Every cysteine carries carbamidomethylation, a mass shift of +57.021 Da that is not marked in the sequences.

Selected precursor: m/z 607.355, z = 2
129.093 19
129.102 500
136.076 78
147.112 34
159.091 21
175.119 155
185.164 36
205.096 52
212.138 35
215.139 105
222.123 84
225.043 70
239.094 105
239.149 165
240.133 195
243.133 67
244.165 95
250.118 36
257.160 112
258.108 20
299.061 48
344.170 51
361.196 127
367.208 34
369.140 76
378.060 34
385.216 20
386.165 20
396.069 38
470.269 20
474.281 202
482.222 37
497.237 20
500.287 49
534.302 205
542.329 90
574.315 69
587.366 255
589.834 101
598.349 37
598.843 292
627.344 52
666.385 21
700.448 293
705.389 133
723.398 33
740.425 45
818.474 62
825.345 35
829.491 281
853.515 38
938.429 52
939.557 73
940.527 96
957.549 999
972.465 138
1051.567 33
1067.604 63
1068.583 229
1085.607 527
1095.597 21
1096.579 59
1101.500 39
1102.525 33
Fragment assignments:
Imm-W	159.09
y1	175.12
internal EI-CO	215.14
b2-H2O	239.15
b2-NH3	240.13
internal EI	243.13
b2	257.16
internal QE	258.11
y2-NH3	344.17
y2	361.20
b3-H2O	367.21
b3	385.22
internal QQE	386.17
y7-H2O++	470.27
y3	474.28
b4-NH3	497.24
y8-H2O++	534.30
y4	587.37
precursor-H2O++	598.35
precursor-NH3++	598.84
b5	627.34
y5	700.45
b6-NH3	723.40
b6	740.43
y6	829.49
b7	853.52
y7-NH3	940.53
y7	957.55
y8-H2O	1067.60
y8-NH3	1068.58
y8	1085.61
Candidates, best first: {"KQQEIILWR": "99%"}
Elemental formula: C56H92N16O14
Intensity explained: 67%
Protein match: Vacuolar protein sorting-associated protein 26A (VPS26A, O75436)
Residues: 288-296
Species: Homo sapiens
Measured neutral mass: 1212.695 Da

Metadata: organism=Homo sapiens. The experiment used HCD for fragmentation.